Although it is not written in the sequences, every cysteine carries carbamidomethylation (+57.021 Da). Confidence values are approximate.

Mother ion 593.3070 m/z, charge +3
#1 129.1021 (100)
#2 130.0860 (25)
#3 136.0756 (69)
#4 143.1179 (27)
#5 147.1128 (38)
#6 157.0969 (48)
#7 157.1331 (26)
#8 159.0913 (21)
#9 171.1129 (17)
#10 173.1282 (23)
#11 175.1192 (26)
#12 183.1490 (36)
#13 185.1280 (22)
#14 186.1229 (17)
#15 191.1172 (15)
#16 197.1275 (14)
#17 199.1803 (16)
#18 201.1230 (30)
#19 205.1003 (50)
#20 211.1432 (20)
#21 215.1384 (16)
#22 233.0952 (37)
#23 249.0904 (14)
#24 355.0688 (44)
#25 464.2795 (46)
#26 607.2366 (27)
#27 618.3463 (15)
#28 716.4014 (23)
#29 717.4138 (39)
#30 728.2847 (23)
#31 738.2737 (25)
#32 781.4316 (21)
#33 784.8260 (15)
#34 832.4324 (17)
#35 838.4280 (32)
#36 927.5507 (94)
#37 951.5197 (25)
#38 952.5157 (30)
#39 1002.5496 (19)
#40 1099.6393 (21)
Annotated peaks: 147.1128 -> y1 +K | 618.3463 -> y5 | 717.4138 -> y6 +V | 927.5507 -> y8 +PI | 464.2795 -> y8++ | 249.0904 -> b2 +M(+15.99)T | 607.2366 -> b5 +TEQ | 738.2737 -> b6 +M | 129.1021 -> y1-H2O | 130.0860 -> y1-NH3
Candidates:
1) M(+15.99)TTEQMLPIVDKLDK: 0.75
2) MTTEQM(+15.99)LPIVDKLDK: 0.25

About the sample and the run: The proteins underwent trypsin digestion.